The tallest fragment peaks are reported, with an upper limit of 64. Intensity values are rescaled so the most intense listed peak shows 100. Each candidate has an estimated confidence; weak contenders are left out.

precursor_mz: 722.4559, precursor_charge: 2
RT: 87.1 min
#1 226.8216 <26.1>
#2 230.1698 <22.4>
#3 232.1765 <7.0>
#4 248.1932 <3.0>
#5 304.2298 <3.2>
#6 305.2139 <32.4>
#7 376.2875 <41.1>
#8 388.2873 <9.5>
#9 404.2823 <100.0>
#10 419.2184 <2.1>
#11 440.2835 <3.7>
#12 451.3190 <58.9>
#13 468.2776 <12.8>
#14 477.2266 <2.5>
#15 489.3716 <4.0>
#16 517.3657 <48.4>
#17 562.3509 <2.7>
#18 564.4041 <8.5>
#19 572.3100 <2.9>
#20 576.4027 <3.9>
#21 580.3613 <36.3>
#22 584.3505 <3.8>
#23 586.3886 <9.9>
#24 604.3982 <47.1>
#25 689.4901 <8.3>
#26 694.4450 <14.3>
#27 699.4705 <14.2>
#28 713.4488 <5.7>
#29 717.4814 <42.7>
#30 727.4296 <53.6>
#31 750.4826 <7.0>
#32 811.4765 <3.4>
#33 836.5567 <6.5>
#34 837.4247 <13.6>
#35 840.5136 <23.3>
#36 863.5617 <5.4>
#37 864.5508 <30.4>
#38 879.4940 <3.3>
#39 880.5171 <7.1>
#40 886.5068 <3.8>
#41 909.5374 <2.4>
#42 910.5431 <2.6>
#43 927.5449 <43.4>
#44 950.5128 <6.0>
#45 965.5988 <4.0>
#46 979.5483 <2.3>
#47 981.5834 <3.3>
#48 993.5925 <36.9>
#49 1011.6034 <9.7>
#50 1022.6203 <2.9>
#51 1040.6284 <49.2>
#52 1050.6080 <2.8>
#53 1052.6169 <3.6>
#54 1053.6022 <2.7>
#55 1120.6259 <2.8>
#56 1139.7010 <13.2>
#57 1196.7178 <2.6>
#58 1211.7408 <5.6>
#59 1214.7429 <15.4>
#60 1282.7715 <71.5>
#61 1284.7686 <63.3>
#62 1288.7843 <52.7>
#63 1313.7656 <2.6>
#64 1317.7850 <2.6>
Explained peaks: 404.2823 b1, 451.3190 y1, 727.4296 y3, 1040.6284 y6, 517.3657 b2, 604.3982 b3, 927.5449 y5, 717.4814 b4, 376.2875 a1, 993.5925 b6, 580.3613 y2, 305.2139 intact tag, 864.5508 b5, 840.5136 y4, 699.4705 b4-H2O, 586.3886 b3-H2O, 689.4901 a4, 836.5567 a5, 713.4488 precursor-H2O++, 489.3716 a2, 965.5988 a6, 576.4027 a3, 1022.6203 y6-H2O, 562.3509 y2-H2O, 910.5431 y5-H2O isotope, 909.5374 y5-H2O
Best match: (+304.21)-VLSLFEK(+304.21) (confidence 99%)
Modified residues: a TMTpro tag on the N-terminus and a TMTpro tag on K7
Precursor error: -1.5 ppm
Backbone bonds with an ion: 6 of 6
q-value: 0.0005
From protein: Tetratricopeptide repeat protein (Bd0831, Q6MPL8)
Position in protein: 328-334
Protein's organism: Bdellovibrio bacteriovorus
Precursor neutral mass: 1442.897 Da

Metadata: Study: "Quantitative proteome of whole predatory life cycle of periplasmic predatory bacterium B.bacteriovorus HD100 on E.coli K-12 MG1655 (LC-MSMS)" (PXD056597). Organism of origin: Bdellovibrio bacteriovorus HD100. The sample: strain: HD100 and K-12 MG1655; material: cell pellet; genotype: wild type; medium: Ca/HEPES buffer. Proteins were proteolysed with trypsin. Acquisition was done on Orbitrap Fusion Lumos.